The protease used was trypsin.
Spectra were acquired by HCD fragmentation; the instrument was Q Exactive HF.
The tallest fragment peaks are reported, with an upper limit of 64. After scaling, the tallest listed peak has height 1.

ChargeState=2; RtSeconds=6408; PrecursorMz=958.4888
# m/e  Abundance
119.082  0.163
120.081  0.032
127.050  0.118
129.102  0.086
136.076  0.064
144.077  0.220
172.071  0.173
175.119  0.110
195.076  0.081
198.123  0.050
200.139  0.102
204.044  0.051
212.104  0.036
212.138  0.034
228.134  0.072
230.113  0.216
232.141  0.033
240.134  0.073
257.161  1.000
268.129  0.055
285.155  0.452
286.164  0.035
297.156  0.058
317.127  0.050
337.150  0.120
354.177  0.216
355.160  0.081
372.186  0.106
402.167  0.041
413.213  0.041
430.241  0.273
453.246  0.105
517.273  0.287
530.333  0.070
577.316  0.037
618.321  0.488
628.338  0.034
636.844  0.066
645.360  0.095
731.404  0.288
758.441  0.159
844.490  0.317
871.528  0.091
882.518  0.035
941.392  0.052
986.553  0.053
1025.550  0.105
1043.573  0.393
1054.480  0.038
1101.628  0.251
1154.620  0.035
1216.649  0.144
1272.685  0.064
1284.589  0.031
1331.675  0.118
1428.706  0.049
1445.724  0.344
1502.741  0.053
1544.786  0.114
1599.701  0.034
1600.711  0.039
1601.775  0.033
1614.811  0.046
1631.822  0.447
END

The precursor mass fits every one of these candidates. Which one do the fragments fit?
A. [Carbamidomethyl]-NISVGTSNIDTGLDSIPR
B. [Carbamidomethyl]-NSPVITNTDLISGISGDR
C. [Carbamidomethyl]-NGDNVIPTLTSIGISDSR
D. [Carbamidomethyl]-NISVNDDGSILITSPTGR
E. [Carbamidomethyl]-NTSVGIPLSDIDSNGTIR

D fits best. How many b and y ions match? 7 for A, 2 for B, 2 for C, 16 for D and 3 for E.

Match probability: 85%
Annotated peaks: 144.077 a1, 172.071 b1, 175.119 y1, 232.141 y2, 257.161 a2, 268.129 b2-NH3, 285.155 b2, 354.177 b3-H2O, 355.160 b3-NH3, 372.186 b3, 413.213 y4-NH3, 430.241 y4, 453.246 b4-H2O, 517.273 y5, 618.321 y6, 731.404 y7, 844.490 y8, 941.392 b9-H2O, 1054.480 b10-H2O, 1101.628 y11, 1216.649 y12, 1331.675 y13, 1428.706 y14-NH3, 1445.724 y14, 1544.786 y15, 1631.822 y16